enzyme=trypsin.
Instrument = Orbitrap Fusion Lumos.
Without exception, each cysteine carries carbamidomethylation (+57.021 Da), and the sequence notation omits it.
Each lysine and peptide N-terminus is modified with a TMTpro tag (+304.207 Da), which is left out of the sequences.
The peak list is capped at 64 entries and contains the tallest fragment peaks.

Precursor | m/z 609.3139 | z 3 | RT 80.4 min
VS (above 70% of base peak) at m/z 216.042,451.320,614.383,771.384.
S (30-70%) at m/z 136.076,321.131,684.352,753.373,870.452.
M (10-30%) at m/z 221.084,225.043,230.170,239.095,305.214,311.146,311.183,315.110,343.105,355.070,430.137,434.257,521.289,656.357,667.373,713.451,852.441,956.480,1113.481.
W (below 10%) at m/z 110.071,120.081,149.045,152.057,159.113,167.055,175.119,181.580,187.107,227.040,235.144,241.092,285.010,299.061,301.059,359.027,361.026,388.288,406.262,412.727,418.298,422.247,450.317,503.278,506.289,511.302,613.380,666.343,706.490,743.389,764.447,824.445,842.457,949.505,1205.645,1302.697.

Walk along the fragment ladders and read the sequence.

The precursor at m/z 609.3139 with charge 3+ has a neutral mass of 1824.920 Da.

The y series is read from the C-terminus and starts from water plus a proton (19.018):
y1 451.320: +432.302 = K(+304.21)
y2 614.383: +163.063 = Y
y3 713.451: +99.068 = V
y4 956.480: +243.029 = Y(+79.97)
Delta (MH+ - last y): 869.45 = an unassigned stretch

b series, N-terminal residue first, counted from a proton (1.007):
b1 434.257: +433.250 = E with the terminal +304.21
b2 521.289: +87.032 = S
b3 684.352: +163.063 = Y
b4 771.384: +87.032 = S
b5 870.452: +99.068 = V
b6 1113.481: +243.029 = Y(+79.97)
MH+ - H2O - last b ion: 694.44 = an unassigned stretch

So the match is ESYSVY(+79.97)VYK, and its mass works out to 1824.920 Da.

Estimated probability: 99%
Marked peaks: 136.08 = imm Y, 159.11 = int. SV-CO, 187.11 = int. SV, 216.04 = imm Y(ph), 305.21 = intact tag, 315.11 = int. VY(+79.97)-CO, 343.11 = int. VY(+79.97), 406.26 = a1, 430.14 = int. SVY(+79.97), 434.26 = b1, 451.32 = y1, 503.28 = b2-H2O, 521.29 = b2, 614.38 = y2, 656.36 = a3, 666.34 = b3-H2O, 684.35 = b3, 713.45 = y3, 743.39 = a4, 753.37 = b4-H2O, 771.38 = b4, 842.46 = a5, 852.44 = b5-H2O, 870.45 = b5, 956.48 = y4, 1113.48 = b6